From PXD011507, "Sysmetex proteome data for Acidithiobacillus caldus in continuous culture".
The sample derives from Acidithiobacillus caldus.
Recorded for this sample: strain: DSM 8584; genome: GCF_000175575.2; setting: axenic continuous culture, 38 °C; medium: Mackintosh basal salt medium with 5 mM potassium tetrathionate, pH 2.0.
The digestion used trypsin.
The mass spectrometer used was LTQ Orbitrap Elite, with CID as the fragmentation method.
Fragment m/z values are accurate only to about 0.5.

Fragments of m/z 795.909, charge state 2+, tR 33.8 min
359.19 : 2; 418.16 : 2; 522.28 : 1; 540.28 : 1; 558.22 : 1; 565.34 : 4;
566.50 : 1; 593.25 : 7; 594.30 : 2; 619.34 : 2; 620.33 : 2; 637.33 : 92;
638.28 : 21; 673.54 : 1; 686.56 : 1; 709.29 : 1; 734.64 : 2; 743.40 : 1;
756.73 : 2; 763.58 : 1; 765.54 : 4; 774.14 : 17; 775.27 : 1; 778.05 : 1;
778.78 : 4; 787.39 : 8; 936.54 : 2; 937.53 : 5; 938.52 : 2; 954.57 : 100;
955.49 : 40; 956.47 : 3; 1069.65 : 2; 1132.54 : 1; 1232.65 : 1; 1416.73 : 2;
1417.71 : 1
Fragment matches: 954.57 = y10 | 359.19 = b3 | 522.28 = b4 | 637.33 = b5 | 1132.54 = b11 | 1416.73 = b14 | 936.54 = y10-H2O | 937.53 = y10-NH3 | 619.34 = b5-H2O | 620.33 = b5-NH3 | 638.28 = b5 M+1 | 938.52 = y10-NH3 M+1 | 955.49 = y10 M+1 | 1417.71 = b14 M+1
Peptide call: TTRYDPGGNGINVAR (almost certain)
Calculated monoisotopic mass: 1589.7910 Da; Share of listed intensity explained: 80%; Cleavages seen: 5 of 14; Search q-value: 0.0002; Observed mass: 1589.803 Da